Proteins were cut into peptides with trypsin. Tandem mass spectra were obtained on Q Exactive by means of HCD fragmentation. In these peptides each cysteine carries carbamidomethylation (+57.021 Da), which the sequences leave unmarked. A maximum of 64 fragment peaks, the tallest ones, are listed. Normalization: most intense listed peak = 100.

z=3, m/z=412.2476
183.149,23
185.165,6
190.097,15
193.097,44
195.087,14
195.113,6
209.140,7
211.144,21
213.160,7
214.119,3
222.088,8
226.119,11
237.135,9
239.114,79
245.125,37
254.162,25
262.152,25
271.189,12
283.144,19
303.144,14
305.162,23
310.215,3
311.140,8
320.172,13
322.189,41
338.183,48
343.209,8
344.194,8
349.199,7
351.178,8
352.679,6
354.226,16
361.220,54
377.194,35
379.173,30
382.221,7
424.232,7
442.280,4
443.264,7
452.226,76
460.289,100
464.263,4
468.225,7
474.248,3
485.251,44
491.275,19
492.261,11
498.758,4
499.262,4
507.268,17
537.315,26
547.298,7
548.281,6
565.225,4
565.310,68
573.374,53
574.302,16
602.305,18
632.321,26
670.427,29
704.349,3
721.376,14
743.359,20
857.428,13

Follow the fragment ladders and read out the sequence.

The precursor sits at m/z 412.2476 with charge 3+, so the neutral mass is 1233.721 Da.

y series read C-terminus first; origin at water plus a proton (19.018):
y2 262.152: +243.134 = possibly D + K, or R + S
y3 361.220: +99.068 = V
y4 460.289: +99.069 = V
y5 573.374: +113.085 = L/I
y6 670.427: +97.053 = P
Last y ion to MH+: 564.30 = a stretch of undetermined residues

b series (read from the N-terminus; start 1.007, a proton):
b2 239.114: +238.107 = possibly H + T
b3 338.183: +99.069 = V
b4 452.226: +114.043 = N
b5 565.310: +113.084 = L/I

Partial sequence: <gap 238.107>VNLPLVV<gap 243.134>. Mass does not tell L from I, so L stands for either.

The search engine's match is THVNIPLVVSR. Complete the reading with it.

The gap of 238.107 is TH, calculated 238.107.
The gap of 243.134 is SR, calculated 243.133.
The peptide's calculated mass is 1233.719 Da.

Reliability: secure, 99%
Annotated peaks:
- 183.149: int. IP-CO
- 185.165: int. LV-CO
- 209.140: int. HV-CO
- 211.144: int. IP
- 213.160: int. LV
- 214.119: int. VN
- 237.135: int. HV
- 239.114: b2
- 245.125: y2-NH3
- 262.152: y2
- 310.215: int. PLV
- 320.172: b3-H2O
- 338.183: b3
- 343.209: y3-H2O
- 344.194: y3-NH3
- 351.178: int. HVN
- 361.220: y3
- 424.232: a4
- 442.280: y4-H2O
- 443.264: y4-NH3
- 452.226: b4
- 460.289: y4
- 464.263: int. HVNI
- 537.315: a5
- 547.298: b5-H2O
- 548.281: b5-NH3
- 565.310: b5
- 573.374: y5
- 670.427: y6